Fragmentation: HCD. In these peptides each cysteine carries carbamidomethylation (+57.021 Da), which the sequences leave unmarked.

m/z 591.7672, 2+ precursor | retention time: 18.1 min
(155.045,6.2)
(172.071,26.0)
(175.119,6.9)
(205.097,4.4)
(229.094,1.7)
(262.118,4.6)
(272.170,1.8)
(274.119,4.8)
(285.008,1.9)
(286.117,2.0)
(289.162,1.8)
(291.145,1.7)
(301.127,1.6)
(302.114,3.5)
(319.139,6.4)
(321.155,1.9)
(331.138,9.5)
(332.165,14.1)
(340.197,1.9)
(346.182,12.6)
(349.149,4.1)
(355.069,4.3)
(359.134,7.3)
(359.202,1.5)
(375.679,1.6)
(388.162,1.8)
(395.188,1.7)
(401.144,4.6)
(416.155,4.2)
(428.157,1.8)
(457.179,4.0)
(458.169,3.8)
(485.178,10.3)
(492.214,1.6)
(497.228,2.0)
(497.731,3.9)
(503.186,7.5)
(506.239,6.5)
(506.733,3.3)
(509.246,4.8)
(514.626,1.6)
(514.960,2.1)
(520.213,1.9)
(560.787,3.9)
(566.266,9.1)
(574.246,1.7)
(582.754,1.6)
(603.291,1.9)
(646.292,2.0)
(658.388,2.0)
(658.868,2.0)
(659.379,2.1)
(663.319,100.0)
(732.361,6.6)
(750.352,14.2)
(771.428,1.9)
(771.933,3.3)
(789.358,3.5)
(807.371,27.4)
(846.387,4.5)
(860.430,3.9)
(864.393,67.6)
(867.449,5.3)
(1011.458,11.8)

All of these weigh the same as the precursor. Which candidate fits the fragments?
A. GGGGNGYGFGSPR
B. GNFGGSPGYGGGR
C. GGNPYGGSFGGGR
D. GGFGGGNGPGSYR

GNFGGSPGYGGGR, labeled B.

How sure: confident
Explained peaks: 175.119 = y(1) | 289.162 = y(3) | 346.182 = y(4) | 509.246 = y(5) | 566.266 = y(6) | 663.319 = y(7) | 332.165 = y(7)++ | 750.352 = y(8) | 375.679 = y(8)++ | 807.371 = y(9) | 864.393 = y(10) | 1011.458 = y(11) | 506.239 = y(11)++ | 172.071 = b(2) | 319.139 = b(3) | 520.213 = b(6) | 492.214 = y(5)-NH3 | 646.292 = y(7)-NH3 | 789.358 = y(9)-H2O | 395.188 = y(9)-H2O++ | 846.387 = y(10)-H2O | 497.228 = y(11)-H2O++ | 155.045 = b(2)-NH3 | 301.127 = b(3)-H2O | 302.114 = b(3)-NH3 | 359.134 = b(4)-NH3 | 416.155 = b(5)-NH3 | 503.186 = b(6)-NH3 | 291.145 = a(3) | 205.097 = int. FG | 262.118 = int. NF | 349.149 = int. FGGS